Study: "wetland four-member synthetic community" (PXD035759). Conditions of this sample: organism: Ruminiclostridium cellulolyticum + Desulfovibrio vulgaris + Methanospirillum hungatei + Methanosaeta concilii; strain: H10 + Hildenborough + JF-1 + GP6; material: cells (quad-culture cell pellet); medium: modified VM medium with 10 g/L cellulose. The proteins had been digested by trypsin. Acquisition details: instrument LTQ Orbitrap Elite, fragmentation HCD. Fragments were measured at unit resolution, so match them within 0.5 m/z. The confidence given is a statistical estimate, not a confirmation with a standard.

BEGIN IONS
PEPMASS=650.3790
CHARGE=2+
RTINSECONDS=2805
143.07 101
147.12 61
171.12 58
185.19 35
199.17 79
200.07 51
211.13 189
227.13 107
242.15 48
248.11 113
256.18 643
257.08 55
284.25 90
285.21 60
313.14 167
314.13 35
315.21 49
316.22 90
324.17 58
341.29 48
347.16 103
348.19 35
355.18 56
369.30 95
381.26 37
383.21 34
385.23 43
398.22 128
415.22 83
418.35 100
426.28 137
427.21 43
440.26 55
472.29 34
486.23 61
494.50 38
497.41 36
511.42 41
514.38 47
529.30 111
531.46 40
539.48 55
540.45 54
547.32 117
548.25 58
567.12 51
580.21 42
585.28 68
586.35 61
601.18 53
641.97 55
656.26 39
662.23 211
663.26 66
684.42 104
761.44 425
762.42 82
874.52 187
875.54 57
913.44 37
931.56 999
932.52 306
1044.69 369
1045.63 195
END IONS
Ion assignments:
147.12	y1
248.11	y2
347.16	y3
418.35	y4
547.32	y5
662.23	y6
761.44	y7
381.26	y7++
874.52	y8
931.56	y9
1044.69	y10
143.07	b2
256.18	b3
369.30	b4
426.28	b5
539.48	b6
529.30	y5-H2O
913.44	y9-H2O
341.29	a4
398.22	a5
511.42	a6
427.21	b5 M+1
663.26	y6 M+1
762.42	y7 M+1
875.54	y8 M+1
932.52	y9 M+1
1045.63	y10 M+1
Sequences that fit:
- AAILGLVDEAVTK, very high, 99%
Monoisotopic mass: 1298.7446 Da
Precursor error: -0.9 ppm
Explained intensity: 68%
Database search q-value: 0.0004
Protein: GerMN domain-containing protein (Ccel_1351, B8I1A7)
Organism: Ruminiclostridium cellulolyticum
Stretches of unproven order: none